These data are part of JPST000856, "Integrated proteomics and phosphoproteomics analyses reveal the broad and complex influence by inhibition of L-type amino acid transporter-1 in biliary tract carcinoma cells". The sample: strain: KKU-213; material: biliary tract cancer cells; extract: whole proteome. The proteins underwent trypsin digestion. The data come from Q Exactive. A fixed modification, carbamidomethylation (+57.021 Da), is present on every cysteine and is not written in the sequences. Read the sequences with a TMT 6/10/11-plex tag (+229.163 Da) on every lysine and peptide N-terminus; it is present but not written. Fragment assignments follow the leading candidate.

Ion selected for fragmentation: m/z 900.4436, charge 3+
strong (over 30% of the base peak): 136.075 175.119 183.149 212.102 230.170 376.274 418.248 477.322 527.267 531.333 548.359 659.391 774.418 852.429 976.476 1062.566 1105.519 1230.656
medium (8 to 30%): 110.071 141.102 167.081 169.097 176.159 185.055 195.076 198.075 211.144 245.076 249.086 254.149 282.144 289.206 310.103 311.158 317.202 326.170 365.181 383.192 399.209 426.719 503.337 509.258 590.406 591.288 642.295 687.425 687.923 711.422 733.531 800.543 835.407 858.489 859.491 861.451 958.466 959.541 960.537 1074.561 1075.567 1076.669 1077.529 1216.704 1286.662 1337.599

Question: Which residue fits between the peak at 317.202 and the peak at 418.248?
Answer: The match is threonine (T): gap 101.046, residue mass 101.048.

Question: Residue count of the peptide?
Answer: It has 22 residues.

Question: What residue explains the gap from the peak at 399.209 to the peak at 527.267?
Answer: Gap 128.058: glutamine (Q), residue mass 128.059.

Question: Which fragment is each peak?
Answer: [(175.119, "y1 +R"), (399.209, "y3 +HS"), (527.267, "y4 +Q"), (642.295, "y5 +D"), (852.429, "y7 +PL"), (426.719, "y7(2+)"), (1062.566, "y9 +PL"), (1230.656, "y11 +PA"), (317.202, "b1 +S"), (418.248, "b2 +T"), (531.333, "b3 +L"), (659.391, "b4 +Q"), (774.418, "b5 +D"), (861.451, "b6 +S"), (976.476, "b7 +D"), (1105.519, "b8 +E"), (509.258, "y4-18"), (835.407, "y7-17"), (958.466, "b7-18"), (1337.599, "b10-18"), (289.206, "a1"), (503.337, "a3"), (1077.529, "a8"), (141.102, "internal PA-28"), (169.097, "internal PA"), (183.149, "internal PL-28"), (211.144, "internal PL"), (212.102, "internal NP"), (245.076, "internal DE"), (326.170, "internal PLD"), (591.288, "internal PLDQH"), (110.071, "immonium H"), (136.075, "immonium Y"), (230.170, "tag ion")]

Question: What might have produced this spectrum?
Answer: STLQDSDEYSNPAPLPLDQHSR
Confidence: 0.99

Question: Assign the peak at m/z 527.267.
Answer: What appears at m/z 527.267 is y4, namely the last 4 residues (QHSR), charge 1+.

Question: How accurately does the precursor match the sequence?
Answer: +1.9 ppm, based on a calculated m/z of 900.4419.

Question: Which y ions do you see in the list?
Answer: y1, y3, y4, y5, y7, y9 and y11.

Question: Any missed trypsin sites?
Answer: No missed cleavages.